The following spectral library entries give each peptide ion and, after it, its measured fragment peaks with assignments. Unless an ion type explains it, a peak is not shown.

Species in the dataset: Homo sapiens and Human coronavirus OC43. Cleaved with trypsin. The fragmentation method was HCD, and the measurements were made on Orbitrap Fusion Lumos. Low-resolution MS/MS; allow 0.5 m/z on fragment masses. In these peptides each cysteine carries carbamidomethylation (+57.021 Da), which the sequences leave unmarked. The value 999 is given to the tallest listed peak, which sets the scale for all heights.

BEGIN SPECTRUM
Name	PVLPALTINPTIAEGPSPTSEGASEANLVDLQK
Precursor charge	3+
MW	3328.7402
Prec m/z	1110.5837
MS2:
[1900.92,283](y(19) isotope) [1899.91,273](y(19)) [1843.98,216](y(18) isotope)
[1842.86,180](y(18)) [1659.84,491](y(16) isotope) [1658.81,507](y(16))
[1471.82,214](b(30)^2) [1460.85,272](y(14)) [1430.86,165](b(14))
[1374.83,192](y(13) isotope) [1373.74,193](y(13)) [1245.88,629](y(12) isotope)
[1244.69,728](y(12)) [1230.77,127](b(12)) [1187.56,191](y(11))
[1117.55,599](b(11)) [1116.55,540](y(10)) [1029.62,296](y(9))
[950.37,182](y(19)^2) [922.19,538](y(18)^2) [920.61,378](b(9) isotope)
[919.61,653](b(9)) [901.49,302](y(8) isotope) [900.54,541](y(8))
[829.56,502](y(7)) [812.44,195](y(7)-NH3) [805.47,255](b(8))
[715.40,197](y(6)) [693.46,191](b(7) isotope) [692.43,335](b(7))
[675.44,125](b(7)-H2O isotope) [674.42,399](b(7)-H2O) [603.25,167](y(5) isotope)
[602.36,408](y(5)) [592.37,199](b(6) isotope) [591.45,614](b(6))
[504.17,243](y(4) isotope) [503.31,999](y(4)) [478.37,511](b(5))
[415.30,128](y(7)^2) [388.27,374](y(3)) [310.20,526](b(3))
[282.23,337](a(3)) [275.30,183](y(2)) [257.27,188](y(2)-H2O)
[197.25,526](b(2)) [169.17,297](a(2))
END SPECTRUM
Conf.: 99%